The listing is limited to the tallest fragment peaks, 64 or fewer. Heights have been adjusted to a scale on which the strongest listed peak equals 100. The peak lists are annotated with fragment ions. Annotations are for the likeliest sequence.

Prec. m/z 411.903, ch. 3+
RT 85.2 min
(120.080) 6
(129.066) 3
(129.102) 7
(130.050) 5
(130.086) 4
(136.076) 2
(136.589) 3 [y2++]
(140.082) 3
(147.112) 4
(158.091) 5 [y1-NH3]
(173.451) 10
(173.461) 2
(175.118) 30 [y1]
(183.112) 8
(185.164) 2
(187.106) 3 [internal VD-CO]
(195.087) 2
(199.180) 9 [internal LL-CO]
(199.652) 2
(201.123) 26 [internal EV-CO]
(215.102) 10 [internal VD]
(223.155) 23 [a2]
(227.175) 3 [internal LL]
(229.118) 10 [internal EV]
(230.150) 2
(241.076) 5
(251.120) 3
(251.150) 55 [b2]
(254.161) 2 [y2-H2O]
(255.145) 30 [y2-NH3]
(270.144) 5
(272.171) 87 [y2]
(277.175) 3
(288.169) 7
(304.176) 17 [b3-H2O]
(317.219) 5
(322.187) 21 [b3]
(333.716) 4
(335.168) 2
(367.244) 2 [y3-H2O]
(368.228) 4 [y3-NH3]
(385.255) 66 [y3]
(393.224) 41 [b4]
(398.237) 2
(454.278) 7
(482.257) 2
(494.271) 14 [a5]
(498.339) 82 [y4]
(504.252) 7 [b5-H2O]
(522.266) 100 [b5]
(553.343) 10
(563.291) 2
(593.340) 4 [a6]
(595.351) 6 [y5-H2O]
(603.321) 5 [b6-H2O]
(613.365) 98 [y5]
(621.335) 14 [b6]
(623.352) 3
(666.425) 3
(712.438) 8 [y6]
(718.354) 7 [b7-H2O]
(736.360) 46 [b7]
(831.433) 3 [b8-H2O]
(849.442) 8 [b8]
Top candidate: HLAAEVDLLPR
Confidence: secure
Mods: none | Intensity explained: 87% | Source protein: Polyribonucleotide nucleotidyltransferase (pnp, A0ABV2G450) | Measured neutral mass: 1232.687 Da | Stretches of unproven order: H1-L2

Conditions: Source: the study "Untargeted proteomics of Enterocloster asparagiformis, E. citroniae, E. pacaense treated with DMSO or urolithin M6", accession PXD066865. Recorded for this sample: material: cell lysate; treatment: vehicle (DMSO); time: 4 h. Protease for the digest: trypsin. Instrument = Orbitrap Fusion.